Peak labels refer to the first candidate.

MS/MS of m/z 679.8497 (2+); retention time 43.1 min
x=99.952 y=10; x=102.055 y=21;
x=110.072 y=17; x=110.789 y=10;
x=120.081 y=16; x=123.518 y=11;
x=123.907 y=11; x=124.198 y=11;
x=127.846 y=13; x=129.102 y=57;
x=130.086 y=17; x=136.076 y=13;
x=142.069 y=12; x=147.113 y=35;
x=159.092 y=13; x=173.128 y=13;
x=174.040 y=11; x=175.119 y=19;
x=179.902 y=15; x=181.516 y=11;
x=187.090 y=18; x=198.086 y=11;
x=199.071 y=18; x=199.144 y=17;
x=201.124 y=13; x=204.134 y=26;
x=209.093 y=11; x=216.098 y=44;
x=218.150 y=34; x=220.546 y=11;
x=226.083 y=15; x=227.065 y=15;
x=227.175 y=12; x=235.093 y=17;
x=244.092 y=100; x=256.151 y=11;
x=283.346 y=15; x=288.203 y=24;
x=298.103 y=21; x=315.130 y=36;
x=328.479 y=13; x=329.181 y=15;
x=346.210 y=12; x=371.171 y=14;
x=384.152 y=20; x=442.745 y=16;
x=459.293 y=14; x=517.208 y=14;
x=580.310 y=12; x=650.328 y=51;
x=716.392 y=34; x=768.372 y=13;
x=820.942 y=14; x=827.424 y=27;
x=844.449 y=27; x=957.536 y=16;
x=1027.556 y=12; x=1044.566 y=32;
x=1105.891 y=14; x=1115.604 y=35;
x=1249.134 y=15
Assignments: y1 +K = 147.113, y2 +A = 218.150, y3 +Q = 346.210, y4 +L = 459.293, y6 +EQ = 716.392, y7 +Q = 844.449, y8 +L = 957.536, y9 +S = 1044.566, y10 +A = 1115.604, b2 +NE = 244.092, b3 +A = 315.130, y1-H2O = 129.102, y1-NH3 = 130.086, y2-NH3 = 201.124, y3-NH3 = 329.181, y7-NH3 = 827.424, b2-H2O = 226.083, b2-NH3 = 227.065, b3-NH3 = 298.103, b4-H2O = 384.152, a2 = 216.098, Imm-E = 102.055
Match: NEASLQEQLQAK
Certainty: 0.99
Alternatives: n/a
PTMs: none
Calculated monoisotopic mass: 1357.6838 Da
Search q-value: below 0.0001
Protein match: FYVE and coiled-coil domain-containing protein 1 (fyco1a, A0A8C4DNJ3)
Order taken from the database: N1-E2, E7-Q8

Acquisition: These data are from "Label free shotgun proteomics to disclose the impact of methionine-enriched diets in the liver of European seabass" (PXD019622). The origin of the sample is Dicentrarchus labrax. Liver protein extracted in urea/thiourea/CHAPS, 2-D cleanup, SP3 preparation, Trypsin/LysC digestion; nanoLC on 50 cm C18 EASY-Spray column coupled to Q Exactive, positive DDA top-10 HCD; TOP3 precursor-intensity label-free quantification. Experimental condition: material: liver; time: 85 days of feeding. Proteolytic enzyme: trypsin. Mass spectrometer: Q Exactive.